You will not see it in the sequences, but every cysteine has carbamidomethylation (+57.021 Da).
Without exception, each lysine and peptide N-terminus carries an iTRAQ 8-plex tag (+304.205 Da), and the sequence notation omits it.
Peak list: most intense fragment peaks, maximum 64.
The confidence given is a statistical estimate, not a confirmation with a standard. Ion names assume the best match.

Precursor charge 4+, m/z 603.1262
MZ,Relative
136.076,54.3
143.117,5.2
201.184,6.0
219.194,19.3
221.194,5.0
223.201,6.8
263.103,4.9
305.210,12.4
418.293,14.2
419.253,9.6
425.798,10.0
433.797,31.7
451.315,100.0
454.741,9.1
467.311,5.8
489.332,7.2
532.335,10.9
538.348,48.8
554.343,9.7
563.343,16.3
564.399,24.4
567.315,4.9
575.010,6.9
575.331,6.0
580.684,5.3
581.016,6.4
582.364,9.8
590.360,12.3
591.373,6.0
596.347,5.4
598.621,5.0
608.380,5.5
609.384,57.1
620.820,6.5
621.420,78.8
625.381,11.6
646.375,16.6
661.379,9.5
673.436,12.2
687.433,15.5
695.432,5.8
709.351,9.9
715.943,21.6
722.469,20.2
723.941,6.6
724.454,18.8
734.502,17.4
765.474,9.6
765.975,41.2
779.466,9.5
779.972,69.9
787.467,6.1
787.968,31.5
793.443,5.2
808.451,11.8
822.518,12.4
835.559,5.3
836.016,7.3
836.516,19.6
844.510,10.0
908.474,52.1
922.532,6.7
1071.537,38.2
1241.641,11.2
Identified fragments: 451.315: y1 +K | 538.348: y2 +S | 609.384: y3 +A | 722.469: y4 +L | 835.559: y5 +L | 418.293: b1 +I | 425.798: b2^2 +K | 590.360: b5^2 +P(ox)ES | 695.432: b7^2 +PL | 723.941: b8^2 +G | 787.968: b9^2 +Q | 844.510: b10^2 +L | 591.373: y3-H2O | 598.621: prec-H2O^4 | 305.210: tag ion
Suggested sequence: IKP(ox)ESPLGQLLASK (prob. 0.50); or IKPESP(ox)LGQLLASK (prob. 0.20)
The doubt is over which residue is modified.
Neutral mass: 2408.476 Da

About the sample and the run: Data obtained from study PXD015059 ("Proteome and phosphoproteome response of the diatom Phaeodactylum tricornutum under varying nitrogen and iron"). Organism: Phaeodactylum tricornutum. Sample details: material: cells. The protein sample was treated with trypsin for digestion. Mass spectrometer used: LTQ Orbitrap Velos.